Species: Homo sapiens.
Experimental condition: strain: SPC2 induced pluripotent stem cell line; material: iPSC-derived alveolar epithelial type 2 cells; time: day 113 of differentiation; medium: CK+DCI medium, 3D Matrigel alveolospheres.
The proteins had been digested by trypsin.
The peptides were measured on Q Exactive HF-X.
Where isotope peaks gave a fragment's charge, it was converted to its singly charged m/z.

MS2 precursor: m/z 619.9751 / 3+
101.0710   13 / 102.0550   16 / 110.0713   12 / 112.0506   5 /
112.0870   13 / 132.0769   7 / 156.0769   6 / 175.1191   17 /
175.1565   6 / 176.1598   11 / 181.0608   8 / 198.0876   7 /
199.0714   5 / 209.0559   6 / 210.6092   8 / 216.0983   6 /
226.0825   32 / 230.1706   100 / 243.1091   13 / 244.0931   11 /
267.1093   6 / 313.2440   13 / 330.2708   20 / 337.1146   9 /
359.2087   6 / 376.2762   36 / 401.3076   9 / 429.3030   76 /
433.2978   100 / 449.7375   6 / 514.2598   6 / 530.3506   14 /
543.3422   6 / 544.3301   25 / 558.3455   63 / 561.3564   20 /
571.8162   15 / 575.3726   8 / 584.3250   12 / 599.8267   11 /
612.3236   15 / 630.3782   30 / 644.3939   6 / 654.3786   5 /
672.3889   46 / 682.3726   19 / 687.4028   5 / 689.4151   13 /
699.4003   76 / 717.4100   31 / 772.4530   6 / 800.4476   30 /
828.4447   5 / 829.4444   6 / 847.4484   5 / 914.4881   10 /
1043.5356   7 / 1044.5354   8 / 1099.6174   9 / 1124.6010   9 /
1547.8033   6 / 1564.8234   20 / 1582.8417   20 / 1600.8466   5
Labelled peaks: nothing assigned
Proposed peptide: none found
Observed mass: 1856.903 Da